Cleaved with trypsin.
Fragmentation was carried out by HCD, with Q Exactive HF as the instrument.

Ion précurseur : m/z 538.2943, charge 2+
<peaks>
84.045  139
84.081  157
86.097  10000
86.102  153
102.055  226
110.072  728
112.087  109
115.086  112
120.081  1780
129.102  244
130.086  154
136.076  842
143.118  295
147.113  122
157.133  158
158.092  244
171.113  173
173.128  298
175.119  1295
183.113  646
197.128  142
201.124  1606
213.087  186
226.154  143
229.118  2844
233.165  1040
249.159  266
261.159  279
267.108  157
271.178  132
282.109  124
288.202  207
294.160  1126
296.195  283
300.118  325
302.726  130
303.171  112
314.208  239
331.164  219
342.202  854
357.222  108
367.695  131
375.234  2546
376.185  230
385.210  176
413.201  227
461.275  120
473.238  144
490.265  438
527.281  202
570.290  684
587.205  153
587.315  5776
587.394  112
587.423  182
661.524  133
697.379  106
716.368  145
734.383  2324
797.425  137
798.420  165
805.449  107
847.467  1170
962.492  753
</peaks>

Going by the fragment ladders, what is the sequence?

Precursor: m/z 538.2943; charge: 2+; neutral mass: 1074.574 Da.

Start at 19.018 (water plus a proton) and follow the y series from the C-terminus:
y1 175.119: +156.101 = R
y2 288.202: +113.083 = L/I
y3 375.234: +87.032 = S
y4 490.265: +115.031 = D
y5 587.315: +97.050 = P
y6 734.383: +147.068 = F
y7 847.467: +113.084 = L/I
y8 962.492: +115.025 = D
Beyond the last y ion, up to the whole peptide (MH+): 113.09 = L/I

Start at 1.007 (a proton) and follow the b series from the N-terminus:
b2 229.118: +228.111 = a gap consistent with D + L/I, or E + V, or M + P
b3 342.202: +113.084 = L/I

The matched peptide is LDIFPDSLR, calculated mass 1074.571 Da. Caveat: nothing in these steps tells L from I.

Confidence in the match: near certain
Peak identities:
| m/z | ion |
|---|---|
| 86.097 | L/I immonium |
| 112.087 | R-NH3 immonium |
| 120.081 | F immonium |
| 158.092 | y1-NH3+ |
| 175.119 | y1+ |
| 201.124 | a2+ |
| 213.087 | internal-PD |
| 229.118 | b2+ |
| 233.165 | internal-IF-CO |
| 261.159 | internal-IF |
| 271.178 | y2-NH3+ |
| 282.109 | internal-PDS-H2O |
| 288.202 | y2+ |
| 294.160 | y5++ |
| 300.118 | internal-PDS |
| 314.208 | a3+ |
| 342.202 | b3+ |
| 357.222 | y3-H2O+ |
| 367.695 | y6++ |
| 375.234 | y3+ |
| 376.185 | internal-DIF |
| 413.201 | internal-PDSL |
| 473.238 | y4-NH3+ |
| 490.265 | y4+ |
| 570.290 | y5-NH3+ |
| 587.315 | y5+ |
| 716.368 | y6-H2O+ |
| 734.383 | y6+ |
| 847.467 | y7+ |
| 962.492 | y8+ |